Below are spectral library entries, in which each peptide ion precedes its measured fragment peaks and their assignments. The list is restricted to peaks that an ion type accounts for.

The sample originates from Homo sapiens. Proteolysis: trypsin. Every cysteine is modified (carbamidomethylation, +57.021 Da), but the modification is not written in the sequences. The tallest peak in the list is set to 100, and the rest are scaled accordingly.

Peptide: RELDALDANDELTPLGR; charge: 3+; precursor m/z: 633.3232
[159.077,6] int. DA-CO
[175.119,17] y1
[183.150,7] int. PL-CO
[186.088,7] int. AN
[187.072,6] int. DA
[197.129,5] int. LT-H2O
[211.145,6] int. PL
[215.140,6] int. LT
[221.643,19] y4++
[229.119,9] int. LD
[230.078,13] int. ND
[232.141,11] y2
[245.078,13] int. DE
[272.166,5] y5++
[286.150,6] b2
[300.156,5] int. LDA
[301.115,11] int. DAN
[345.225,10] y3
[399.235,6] b3
[407.209,6] b7++
[416.142,5] int. DAND
[425.251,5] y4-NH3
[442.277,100] y4
[514.262,29] b4
[543.326,80] y5
[557.258,14] b10++
[585.299,48] b5
[638.402,6] y6-H2O
[656.409,63] y6
[698.385,38] b6
[728.855,7] b13++
[767.447,7] y7-H2O
[785.452,28] y7
[813.411,84] b7
[884.444,30] b8
[900.480,23] y8
[998.493,11] b9
[1113.518,17] b10
[1225.530,14] b11-NH3
[1242.557,22] b11
Conf.: 0.99

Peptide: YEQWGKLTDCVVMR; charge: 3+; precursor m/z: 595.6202
[133.043,11] immonium C(cam)
[136.076,100] immonium Y
[159.092,12] immonium W
[175.119,21] y1
[265.118,39] a2
[293.114,22] b2
[306.159,8] y2
[405.226,14] y3
[421.176,6] b3
[504.297,7] y4
[589.807,12] y10++
[664.323,18] y5
[682.840,7] y11++
[737.864,12] y12-H2O++
[738.367,24] y12-NH3++
[779.358,17] y6
[880.406,27] y7
[905.449,8] b7
[993.487,20] y8
[1178.593,9] y10
Conf.: 0.99

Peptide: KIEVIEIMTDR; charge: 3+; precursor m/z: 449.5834
[102.055,41] immonium E
[104.053,33] immonium M
[175.119,66] y1
[215.138,8] int. IE-CO
[217.083,6] int. TD
[243.134,14] int. IE
[261.620,7] y4++
[273.117,5] y2-NH3
[290.145,10] y2
[342.200,9] int. IEV
[353.219,8] b3-H2O
[371.228,11] b3
[374.165,7] y3-NH3
[391.193,71] y3
[442.302,10] a4
[470.297,37] b4
[471.242,7] int. EVIE
[504.228,10] y4-H2O
[505.215,6] y4-NH3
[522.234,100] y4
[555.385,6] a5
[583.384,25] b5
[635.318,44] y5
[684.428,7] a6
[712.425,31] b6
[746.356,8] y6-H2O
[764.365,18] y6
[825.505,9] b7
Conf.: 0.99

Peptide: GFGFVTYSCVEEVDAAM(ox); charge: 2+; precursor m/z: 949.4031
[136.076,11] immonium Y
[159.076,4] int. DA-CO
[166.053,100] y1
[173.092,17] y2-CH4SO
[177.102,21] a2
[187.071,7] int. DA
[201.124,6] int. VT
[205.097,20] b2
[237.090,61] y2
[241.081,3] int. EE-H2O
[258.108,5] int. DAA
[259.092,5] int. EE
[262.118,28] b3
[286.137,4] int. VDA
[304.165,6] int. GFV
[308.128,12] y3
[381.190,19] a4
[409.187,14] b4
[423.155,9] y4
[490.247,6] b5-H2O
[518.193,4] int. CVEE
[1118.507,5] b10
Conf.: 0.99